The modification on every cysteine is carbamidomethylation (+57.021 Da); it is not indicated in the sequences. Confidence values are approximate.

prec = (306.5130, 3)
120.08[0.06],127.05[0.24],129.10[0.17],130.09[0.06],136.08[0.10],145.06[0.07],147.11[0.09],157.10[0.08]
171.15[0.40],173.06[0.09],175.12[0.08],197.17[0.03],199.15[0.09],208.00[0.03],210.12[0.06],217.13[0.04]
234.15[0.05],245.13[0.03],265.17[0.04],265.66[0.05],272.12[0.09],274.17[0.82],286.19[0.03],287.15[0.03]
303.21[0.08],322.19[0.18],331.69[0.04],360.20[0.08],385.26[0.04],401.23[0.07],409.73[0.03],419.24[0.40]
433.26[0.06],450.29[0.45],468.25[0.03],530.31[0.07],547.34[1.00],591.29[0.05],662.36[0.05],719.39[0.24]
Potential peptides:
- VVGDPFRK - 0.99
Theoretical neutral mass: 916.5131 Da
Bond coverage: 7 of 7
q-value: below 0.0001
Stretches of unproven order: none
Peak identities:
- 120.08: imm F
- 129.10: y1-H2O
- 130.09: y1-NH3
- 145.06: int. GD-CO
- 147.11: y1
- 157.10: int. VG
- 171.15: a2
- 173.06: int. GD
- 199.15: b2
- 217.13: y3-NH3^2
- 245.13: int. PF
- 265.66: y4-NH3^2
- 272.12: int. VGD
- 274.17: y4^2
- 286.19: y2-NH3
- 303.21: y2
- 331.69: y5^2
- 360.20: y6^2
- 401.23: int. PFR
- 409.73: y7^2
- 433.26: y3-NH3
- 450.29: y3
- 468.25: b5
- 530.31: y4-NH3
- 547.34: y4
- 662.36: y5
- 719.39: y6

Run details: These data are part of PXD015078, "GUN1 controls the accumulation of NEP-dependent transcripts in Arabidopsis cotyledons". Sample origin: Arabidopsis thaliana. Recorded for this sample: strain: Col-0; genotype: wild type; material: seedlings (cotyledons); treatment: lincomycin; time: 6 days after sowing; extract: soluble protein fraction. Enzyme: trypsin. The instrument used was Q Exactive.